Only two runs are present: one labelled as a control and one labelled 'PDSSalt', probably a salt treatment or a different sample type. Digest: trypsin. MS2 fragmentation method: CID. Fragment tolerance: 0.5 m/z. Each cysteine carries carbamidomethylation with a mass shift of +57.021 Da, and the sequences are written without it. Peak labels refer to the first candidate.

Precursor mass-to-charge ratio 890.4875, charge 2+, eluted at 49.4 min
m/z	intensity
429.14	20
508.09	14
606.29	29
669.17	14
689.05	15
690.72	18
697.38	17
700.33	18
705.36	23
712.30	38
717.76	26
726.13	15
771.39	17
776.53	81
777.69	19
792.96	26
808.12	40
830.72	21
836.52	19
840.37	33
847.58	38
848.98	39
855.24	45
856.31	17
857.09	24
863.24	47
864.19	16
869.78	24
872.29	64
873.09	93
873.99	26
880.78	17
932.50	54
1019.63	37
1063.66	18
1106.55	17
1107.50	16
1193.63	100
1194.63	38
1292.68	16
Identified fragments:
| m/z | ion |
|---|---|
| 606.29 | y6 |
| 705.36 | y7 |
| 776.53 | y8 |
| 932.50 | y10 |
| 1019.63 | y11 |
| 1106.55 | y12 |
| 1193.63 | y13 |
| 1292.68 | y14 |
| 697.38 | y15(2+) |
| 777.69 | y8 13C |
| 1194.63 | y13 13C |
Candidate sequences:
- LSVSTVSSSGVAVTSTAVK [99%]
Precursor error: -1.2 ppm; Share of listed intensity explained: 35%; Bonds covered: 9 of 18; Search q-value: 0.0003; Order not shown by the fragments: L1-S4, G10-V11, T14-K19